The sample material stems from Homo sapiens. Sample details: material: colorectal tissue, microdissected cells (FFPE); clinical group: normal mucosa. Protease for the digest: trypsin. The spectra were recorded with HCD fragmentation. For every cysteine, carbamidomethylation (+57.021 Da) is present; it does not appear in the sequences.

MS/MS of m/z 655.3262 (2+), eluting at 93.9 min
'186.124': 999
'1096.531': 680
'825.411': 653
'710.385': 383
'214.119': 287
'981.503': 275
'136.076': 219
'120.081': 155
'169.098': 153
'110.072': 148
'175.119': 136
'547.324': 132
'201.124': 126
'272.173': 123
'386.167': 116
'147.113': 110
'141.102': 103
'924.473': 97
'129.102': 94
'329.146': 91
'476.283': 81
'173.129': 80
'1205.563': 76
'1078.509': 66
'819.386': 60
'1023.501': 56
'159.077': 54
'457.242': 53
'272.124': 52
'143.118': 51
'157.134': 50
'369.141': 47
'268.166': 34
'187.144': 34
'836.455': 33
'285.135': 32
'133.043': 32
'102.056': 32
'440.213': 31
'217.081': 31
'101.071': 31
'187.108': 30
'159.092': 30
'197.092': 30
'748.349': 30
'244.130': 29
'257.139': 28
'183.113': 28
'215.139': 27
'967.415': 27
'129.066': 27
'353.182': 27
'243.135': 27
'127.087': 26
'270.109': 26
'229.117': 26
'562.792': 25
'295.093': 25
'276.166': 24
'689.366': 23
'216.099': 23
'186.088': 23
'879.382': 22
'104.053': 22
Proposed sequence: NVDGVN(+0.98)YASITR (near certain, 99%)
Modified residues: deamidation on N6; Monoisotopic mass: 1308.6310 Da; Error: +5.2 ppm; Bond coverage: 9 of 11; Species: Homo sapiens; Order not shown by the fragments: N1-V2, S9-I10
Matched peaks: immonium Y (136.076), int AS (159.077), int SI-CO (173.129), y1 (175.119), int SI-H2O (183.113), a2 (186.124), int IT-CO (187.144), b2-NH3 (197.092), int SI (201.124), b2 (214.119), int IT (215.139), int VDG (272.124), y2 (276.166), b3 (329.146), b4-NH3 (369.141), b4 (386.167), y4 (476.283), y5 (547.324), y6 (710.385), y7 (825.411), y8 (924.473), y9 (981.503), y10-H2O (1078.509), y10 (1096.531)